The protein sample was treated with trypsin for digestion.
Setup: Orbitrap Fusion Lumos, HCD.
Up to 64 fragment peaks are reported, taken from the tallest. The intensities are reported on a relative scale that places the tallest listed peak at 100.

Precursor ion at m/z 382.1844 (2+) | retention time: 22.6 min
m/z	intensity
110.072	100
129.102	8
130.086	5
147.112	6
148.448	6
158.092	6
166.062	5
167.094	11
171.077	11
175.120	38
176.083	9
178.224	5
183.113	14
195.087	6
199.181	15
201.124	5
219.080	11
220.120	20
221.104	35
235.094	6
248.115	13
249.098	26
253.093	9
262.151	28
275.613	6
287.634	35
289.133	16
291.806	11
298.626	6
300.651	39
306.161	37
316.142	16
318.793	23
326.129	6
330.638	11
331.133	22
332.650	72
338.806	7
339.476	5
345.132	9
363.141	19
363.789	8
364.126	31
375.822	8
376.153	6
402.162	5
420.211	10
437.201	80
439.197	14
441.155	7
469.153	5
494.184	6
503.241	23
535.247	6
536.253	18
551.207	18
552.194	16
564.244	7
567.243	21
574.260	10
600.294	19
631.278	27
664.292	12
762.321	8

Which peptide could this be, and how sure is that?
VTEGDSR (0.90)

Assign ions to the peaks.
y1	175.12
y2	262.15
y6	664.29
y6^2+	332.65
b2	201.12
y1-17	158.09
b2-18	183.11
Probable second peptide in the scan: QHDMGHMMR (3+), giving y2 306.16, y3 437.20, y4 574.26, y5 631.28, y6 762.32